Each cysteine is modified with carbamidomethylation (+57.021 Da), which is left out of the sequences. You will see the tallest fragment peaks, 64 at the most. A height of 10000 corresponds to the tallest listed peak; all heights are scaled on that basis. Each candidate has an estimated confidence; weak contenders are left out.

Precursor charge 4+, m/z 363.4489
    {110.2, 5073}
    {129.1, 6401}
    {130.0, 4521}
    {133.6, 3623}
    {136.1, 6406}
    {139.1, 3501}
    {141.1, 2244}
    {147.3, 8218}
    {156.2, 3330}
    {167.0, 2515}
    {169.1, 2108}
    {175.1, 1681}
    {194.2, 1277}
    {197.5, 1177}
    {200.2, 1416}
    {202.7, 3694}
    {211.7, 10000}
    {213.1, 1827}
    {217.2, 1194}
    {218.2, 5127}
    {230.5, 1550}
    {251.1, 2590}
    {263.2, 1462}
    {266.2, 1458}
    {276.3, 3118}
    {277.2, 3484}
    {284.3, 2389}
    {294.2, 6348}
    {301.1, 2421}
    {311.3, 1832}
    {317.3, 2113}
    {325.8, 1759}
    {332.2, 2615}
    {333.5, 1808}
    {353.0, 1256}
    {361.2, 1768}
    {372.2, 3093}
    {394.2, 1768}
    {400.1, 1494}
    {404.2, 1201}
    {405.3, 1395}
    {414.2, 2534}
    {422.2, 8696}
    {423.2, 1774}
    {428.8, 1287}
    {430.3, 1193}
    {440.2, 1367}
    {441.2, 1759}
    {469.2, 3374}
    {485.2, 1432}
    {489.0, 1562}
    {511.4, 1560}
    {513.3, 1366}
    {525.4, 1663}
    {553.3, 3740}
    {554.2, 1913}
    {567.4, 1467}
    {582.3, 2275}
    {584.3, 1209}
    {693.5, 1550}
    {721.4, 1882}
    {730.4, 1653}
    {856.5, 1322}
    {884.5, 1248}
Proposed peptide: RHQMPAYHLVAK
Reliability: secure, 99%
Modified residues: none
Matched intensity: 53%
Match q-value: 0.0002
From protein: AMP nucleosidase (amn, A0A147HY42)
Protein positions: 251-262
Annotation:
imm. H	110.2
a(1) or y(1)-H2O	129.1
imm. Y	136.1
y(1)	147.3
y(2)-H2O	200.2
b(3)^2+	211.7
y(2)	218.2
a(2)	266.2
b(4)^2+ or b(2)-NH3	277.2
y(5)^2+	284.3
b(2)	294.2
y(3)	317.3
b(5)^2+	325.8
b(6)^2+	361.2
a(3)	394.2
b(3)-H2O	404.2
b(3)-NH3	405.3
b(3)	422.2
b(3) isotope	423.2
y(4)	430.3
b(8)^2+	511.4
b(4)	553.3
y(5)	567.4
b(6)	721.4
y(6)	730.4
b(7)	884.5

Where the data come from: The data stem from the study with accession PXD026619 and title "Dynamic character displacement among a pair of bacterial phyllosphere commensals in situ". The study covers Rhizobium sp. Leaf68 and Sphingomonas sp. Leaf257. The protease used was trypsin. How were the spectra acquired? On Orbitrap Fusion, using HCD. Fragment masses are of low resolution, good to about 0.5 m/z.